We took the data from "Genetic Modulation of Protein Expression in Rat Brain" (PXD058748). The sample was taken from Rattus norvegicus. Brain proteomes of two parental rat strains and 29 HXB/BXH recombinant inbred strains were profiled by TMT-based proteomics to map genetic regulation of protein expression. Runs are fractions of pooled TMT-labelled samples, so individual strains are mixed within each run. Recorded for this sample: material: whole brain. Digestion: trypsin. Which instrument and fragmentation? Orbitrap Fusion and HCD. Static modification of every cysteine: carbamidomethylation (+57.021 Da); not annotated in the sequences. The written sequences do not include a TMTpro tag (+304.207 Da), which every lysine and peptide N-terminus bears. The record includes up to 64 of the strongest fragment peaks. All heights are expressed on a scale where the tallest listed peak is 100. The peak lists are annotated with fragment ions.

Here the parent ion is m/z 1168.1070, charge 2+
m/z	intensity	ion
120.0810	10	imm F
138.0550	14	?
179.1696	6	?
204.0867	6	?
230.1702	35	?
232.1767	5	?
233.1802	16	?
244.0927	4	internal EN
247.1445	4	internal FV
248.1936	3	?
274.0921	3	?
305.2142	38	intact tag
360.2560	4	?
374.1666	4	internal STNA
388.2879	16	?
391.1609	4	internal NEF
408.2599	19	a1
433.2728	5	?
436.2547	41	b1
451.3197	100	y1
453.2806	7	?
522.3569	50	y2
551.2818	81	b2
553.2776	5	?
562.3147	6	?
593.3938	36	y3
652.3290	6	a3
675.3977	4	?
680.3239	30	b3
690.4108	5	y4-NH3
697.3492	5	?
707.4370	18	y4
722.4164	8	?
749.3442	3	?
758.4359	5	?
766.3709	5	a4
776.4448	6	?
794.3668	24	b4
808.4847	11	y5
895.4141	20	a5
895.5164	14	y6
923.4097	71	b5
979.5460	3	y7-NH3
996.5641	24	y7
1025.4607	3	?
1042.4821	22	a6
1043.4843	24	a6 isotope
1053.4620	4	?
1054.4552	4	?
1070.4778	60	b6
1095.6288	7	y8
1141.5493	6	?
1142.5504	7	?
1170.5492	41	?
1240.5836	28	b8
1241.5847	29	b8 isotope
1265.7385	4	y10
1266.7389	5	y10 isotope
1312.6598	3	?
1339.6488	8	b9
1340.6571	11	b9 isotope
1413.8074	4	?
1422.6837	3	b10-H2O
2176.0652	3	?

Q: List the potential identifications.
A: MDENEFVAVTSTNAAK
Assignment confidence: 99%

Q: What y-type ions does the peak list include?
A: y1, y2, y3, y4, y5, y6, y7, y8 and y10.

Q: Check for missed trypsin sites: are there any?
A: None.

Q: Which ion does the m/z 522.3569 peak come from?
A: m/z 522.3569 is assigned as y2, that is, the last 2 residues (AK), charge 1+.